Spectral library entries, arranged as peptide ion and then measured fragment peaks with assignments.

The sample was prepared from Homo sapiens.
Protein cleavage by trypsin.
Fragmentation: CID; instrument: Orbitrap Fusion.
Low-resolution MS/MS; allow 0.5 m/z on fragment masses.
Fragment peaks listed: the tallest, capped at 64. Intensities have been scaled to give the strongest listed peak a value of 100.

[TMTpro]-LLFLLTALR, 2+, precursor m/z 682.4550
productMz 230.2 abundance 5
productMz 305.3 abundance 5
productMz 342.3 abundance 4 annotation y3-NH3
productMz 390.3 abundance 13 annotation a1
productMz 396.5 abundance 5
productMz 418.3 abundance 34 annotation b1
productMz 419.3 abundance 5 annotation b1 13C
productMz 451.3 abundance 8
productMz 452.7 abundance 7
productMz 460.3 abundance 7 annotation y4
productMz 494.3 abundance 20
productMz 494.9 abundance 4
productMz 503.4 abundance 5 annotation a2
productMz 529.9 abundance 13
productMz 531.5 abundance 29 annotation b2
productMz 573.4 abundance 8 annotation y5
productMz 633.5 abundance 5
productMz 648.2 abundance 5
productMz 650.5 abundance 6 annotation a3
productMz 660.5 abundance 10 annotation b3-H2O
productMz 661.2 abundance 9
productMz 662.5 abundance 7
productMz 664.8 abundance 7
productMz 667.2 abundance 6
productMz 670.5 abundance 6
productMz 672.3 abundance 8
productMz 673.6 abundance 30 annotation parent-H2O++
productMz 674.4 abundance 5
productMz 686.7 abundance 4
productMz 700.1 abundance 5
productMz 702.8 abundance 8
productMz 707.2 abundance 5
productMz 721.3 abundance 9
productMz 742.4 abundance 5
productMz 763.7 abundance 7
productMz 780.4 abundance 4
productMz 791.6 abundance 21 annotation b4
productMz 792.6 abundance 5 annotation b4 13C
productMz 797.7 abundance 5
productMz 798.5 abundance 6
productMz 833.6 abundance 27 annotation y7
productMz 834.5 abundance 9 annotation y7 13C
productMz 878.3 abundance 7
productMz 904.7 abundance 16 annotation b5
productMz 905.7 abundance 5 annotation b5 13C
productMz 946.7 abundance 55 annotation y8
productMz 947.7 abundance 18 annotation y8 13C
productMz 1005.8 abundance 10 annotation b6
productMz 1058.8 abundance 14 annotation b7-H2O
productMz 1059.8 abundance 12
productMz 1076.8 abundance 9 annotation b7
productMz 1134.8 abundance 13
productMz 1135.8 abundance 6
productMz 1189.9 abundance 14 annotation b8
productMz 1190.9 abundance 5 annotation b8 13C
productMz 1203.9 abundance 34
productMz 1204.8 abundance 16
productMz 1205.9 abundance 24
productMz 1206.8 abundance 77
productMz 1207.9 abundance 80
productMz 1208.9 abundance 100
productMz 1209.9 abundance 48
productMz 1210.8 abundance 7
productMz 1235.9 abundance 5
Reliability: very high